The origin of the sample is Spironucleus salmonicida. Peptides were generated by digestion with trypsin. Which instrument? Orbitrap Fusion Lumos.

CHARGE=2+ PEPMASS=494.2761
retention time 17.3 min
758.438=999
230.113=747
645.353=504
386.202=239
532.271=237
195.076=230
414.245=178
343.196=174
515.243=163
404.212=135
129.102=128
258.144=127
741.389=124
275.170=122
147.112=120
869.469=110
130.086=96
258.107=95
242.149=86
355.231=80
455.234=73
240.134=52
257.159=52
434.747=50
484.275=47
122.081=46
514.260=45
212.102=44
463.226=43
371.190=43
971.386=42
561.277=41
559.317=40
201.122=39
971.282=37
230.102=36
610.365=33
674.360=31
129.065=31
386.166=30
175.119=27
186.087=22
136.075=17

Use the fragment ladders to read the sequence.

In neutral form, the 2+ precursor at m/z 494.2761 has a mass of 986.538 Da.

y ladder, read from the C-terminal end, beginning with water plus a proton (19.018):
y1 147.112: +128.094 = K
y2 275.170: +128.058 = Q
y3 404.212: +129.042 = E
y4 532.271: +128.059 = Q
y5 645.353: +113.082 = L/I
y6 758.438: +113.085 = L/I
From the last y ion up to MH+: 229.11 = maybe Q + T; order not shown

b ladder, starting at 1.007 for a proton, read from the N-terminus:
b2 230.113: +229.106 = maybe Q + T; order not shown
b3 343.196: +113.083 = L/I

What the steps support is {229.106}LLQEQK; they leave the rest open. Read L as L or I.

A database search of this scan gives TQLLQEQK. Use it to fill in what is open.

- TQ: calculated 229.106, observed 229.106
Peptide mass: 986.540 Da (calculated).

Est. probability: 0.99
Assignments: 129.102 [y1-18] | 130.086 [y1-17] | 147.112 [y1] | 212.102 [b2-18] | 230.113 [b2] | 242.149 [int. QL] | 257.159 [y2-18] | 258.107 [int. QE] | 258.144 [y2-17] | 275.170 [y2] | 343.196 [b3] | 355.231 [int. QLL] | 371.190 [int. LQE] | 386.166 [int. QEQ] | 386.202 [y3-18] | 404.212 [y3] | 434.747 [y7-18^2] | 484.275 [int. LLQE] | 514.260 [y4-18] | 515.243 [y4-17] | 532.271 [y4] | 645.353 [y5] | 758.438 [y6] | 869.469 [y7-17]
Probable second peptide in the scan: GAGQLM[Oxidation]PAAR/2 at m/z 494.26, with 129.065 [b2] | 175.119 [y1] | 186.087 [b3] | 414.245 [y4] | 561.277 [y5] | 674.360 [y6]